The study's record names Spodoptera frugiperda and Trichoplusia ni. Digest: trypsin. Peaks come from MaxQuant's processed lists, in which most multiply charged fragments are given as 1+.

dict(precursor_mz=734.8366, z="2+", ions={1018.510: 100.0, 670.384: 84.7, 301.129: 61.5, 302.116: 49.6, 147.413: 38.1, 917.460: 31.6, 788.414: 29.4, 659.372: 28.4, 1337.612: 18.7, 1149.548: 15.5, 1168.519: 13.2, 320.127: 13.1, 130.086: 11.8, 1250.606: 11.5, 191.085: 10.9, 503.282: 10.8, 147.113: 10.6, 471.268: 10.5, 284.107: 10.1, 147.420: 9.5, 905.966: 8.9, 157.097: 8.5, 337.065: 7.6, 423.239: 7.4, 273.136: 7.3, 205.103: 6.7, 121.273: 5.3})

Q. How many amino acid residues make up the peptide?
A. Residues: 13.

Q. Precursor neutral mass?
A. 1467.659 Da, which is the difference m/z − 1.00728 multiplied by 2.

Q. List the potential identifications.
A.
- MSTMTEEGVQEVK [0.99]

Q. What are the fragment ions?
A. 130.086: y1-NH3, 147.113: y1, 157.097: int GV, 191.085: a2, 302.116: b3-H2O, 320.127: b3, 503.282: y4, 659.372: y6, 788.414: y7, 917.460: y8, 1018.510: y9, 1149.548: y10, 1250.606: y11, 1337.612: y12

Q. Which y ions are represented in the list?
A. y1, y4, y6, y7, y8, y9, y10, y11 and y12.

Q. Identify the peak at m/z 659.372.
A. Assignment for m/z 659.372: y6, i.e. the last 6 residues (GVQEVK), charge 1+.